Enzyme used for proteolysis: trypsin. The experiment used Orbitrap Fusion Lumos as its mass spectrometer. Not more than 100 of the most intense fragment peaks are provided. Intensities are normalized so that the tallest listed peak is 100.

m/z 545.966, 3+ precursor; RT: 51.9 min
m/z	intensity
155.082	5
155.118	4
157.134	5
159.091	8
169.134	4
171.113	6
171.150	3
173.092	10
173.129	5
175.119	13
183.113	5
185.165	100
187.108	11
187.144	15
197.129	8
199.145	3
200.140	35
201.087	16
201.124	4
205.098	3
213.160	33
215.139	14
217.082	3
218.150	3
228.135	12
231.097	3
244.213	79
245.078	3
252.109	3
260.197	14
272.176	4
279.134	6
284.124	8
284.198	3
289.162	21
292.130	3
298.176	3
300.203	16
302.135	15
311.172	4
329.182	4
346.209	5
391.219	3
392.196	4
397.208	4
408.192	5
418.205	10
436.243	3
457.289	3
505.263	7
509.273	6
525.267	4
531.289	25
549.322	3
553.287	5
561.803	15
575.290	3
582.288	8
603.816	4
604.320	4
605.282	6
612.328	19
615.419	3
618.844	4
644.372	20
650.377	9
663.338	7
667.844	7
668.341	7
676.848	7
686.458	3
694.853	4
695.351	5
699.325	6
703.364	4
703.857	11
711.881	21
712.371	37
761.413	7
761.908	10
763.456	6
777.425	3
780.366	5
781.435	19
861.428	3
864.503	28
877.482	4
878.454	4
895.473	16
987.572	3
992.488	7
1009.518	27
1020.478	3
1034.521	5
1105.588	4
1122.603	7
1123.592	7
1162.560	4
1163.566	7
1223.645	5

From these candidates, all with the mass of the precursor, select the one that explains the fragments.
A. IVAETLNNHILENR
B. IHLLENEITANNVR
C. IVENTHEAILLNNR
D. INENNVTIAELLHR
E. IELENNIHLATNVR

A - IVAETLNNHILENR.

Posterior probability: 99%
Peak annotations: 175.119 (y1), 289.162 (y2), 418.205 (y3), 531.289 (y4), 644.372 (y5), 781.435 (y6), 391.219 (y6^2+), 895.473 (y7), 1009.518 (y8), 505.263 (y8^2+), 1122.603 (y9), 561.803 (y9^2+), 1223.645 (y10), 612.328 (y10^2+), 676.848 (y11^2+), 712.371 (y12^2+), 761.908 (y13^2+), 213.160 (b2), 284.198 (b3), 878.454 (y7-NH3), 992.488 (y8-NH3), 553.287 (y9-NH3^2+), 603.816 (y10-NH3^2+), 667.844 (y11-H2O^2+), 668.341 (y11-NH3^2+), 703.364 (y12-H2O^2+), 703.857 (y12-NH3^2+), 185.165 (a2), 171.113 (internal-VA), 173.092 (internal-AE-CO), 187.144 (internal-TL-CO), 197.129 (internal-TL-H2O), 201.087 (internal-AE), 215.139 (internal-TL), 231.097 (internal-ET), 252.109 (internal-NH), 284.124 (internal-AET-H2O), 302.135 (internal-AET), 604.320 (y10-NH3^2+ M+1)
Probably mixed in: NITITITSTK, 2+, precursor 546.32. Ions: 228.135 (b2), 329.182 (b3), 436.243 (y4), 549.322 (y5), 650.377 (y6), 763.456 (y7), 864.503 (y8)